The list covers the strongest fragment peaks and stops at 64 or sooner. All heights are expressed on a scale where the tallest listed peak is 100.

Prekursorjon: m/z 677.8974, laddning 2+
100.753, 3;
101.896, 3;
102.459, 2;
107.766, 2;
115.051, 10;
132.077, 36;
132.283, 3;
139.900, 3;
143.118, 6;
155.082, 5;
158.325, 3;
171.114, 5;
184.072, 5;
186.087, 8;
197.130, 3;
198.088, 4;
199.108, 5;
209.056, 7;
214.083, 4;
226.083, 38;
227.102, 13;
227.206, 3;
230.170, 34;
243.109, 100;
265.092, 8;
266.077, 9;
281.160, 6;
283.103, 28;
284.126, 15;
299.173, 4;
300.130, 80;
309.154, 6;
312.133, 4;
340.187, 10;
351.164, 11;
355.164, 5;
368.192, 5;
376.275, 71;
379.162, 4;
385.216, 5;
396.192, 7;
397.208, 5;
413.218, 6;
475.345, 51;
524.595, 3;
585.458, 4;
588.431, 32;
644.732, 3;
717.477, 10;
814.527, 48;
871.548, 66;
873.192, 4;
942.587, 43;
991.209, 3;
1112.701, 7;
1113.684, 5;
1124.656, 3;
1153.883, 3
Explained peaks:
y1 +K[TMT6plex] 376.275
y2 +V 475.345
y3 +L 588.431
y4 +E 717.477
y5 +P 814.527
y6 +G 871.548
y7 +A 942.587
y9 +GL 1112.701
b2 +NQ 243.109
b3 +G 300.130
b4 +L 413.218
b2-NH3 226.083
b3-NH3 283.103
b4-NH3 396.192
int GL-CO 143.118
int GP 155.082
int GL 171.114
int QG 186.087
int PE-CO 199.108
int PE 227.102
int GPE 284.126
int QGL 299.173
int PEL 340.187
int AGPE 355.164
int GPEL 397.208
cleaved tag 230.170
Peptide call: NQGLAGPELVK[TMT6plex] [almost certain]
PTMs: a TMT 6/10/11-plex tag on K11
Calculated mass: 1353.7819 Da
Error: -1.2 ppm
Explained intensity: 80%
Backbone bonds with an ion: 9 of 10
From protein: Microtubule-associated protein 6 (Map6, Q7TSJ2)
Position in protein: 762-772
Protein's organism: Mus musculus
Precursor neutral mass: 1353.780 Da

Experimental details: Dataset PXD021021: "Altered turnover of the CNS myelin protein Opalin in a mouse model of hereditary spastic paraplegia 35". Source species: Mus musculus. Sample details: material: brain myelin; mixed conditions: wild type and FA2H knockout at 6, 13 and 17 months. Enzyme: trypsin. Data acquired on LTQ Orbitrap Velos. The peak lists were processed by MaxQuant, which moves fragments of known charge to their 1+ m/z.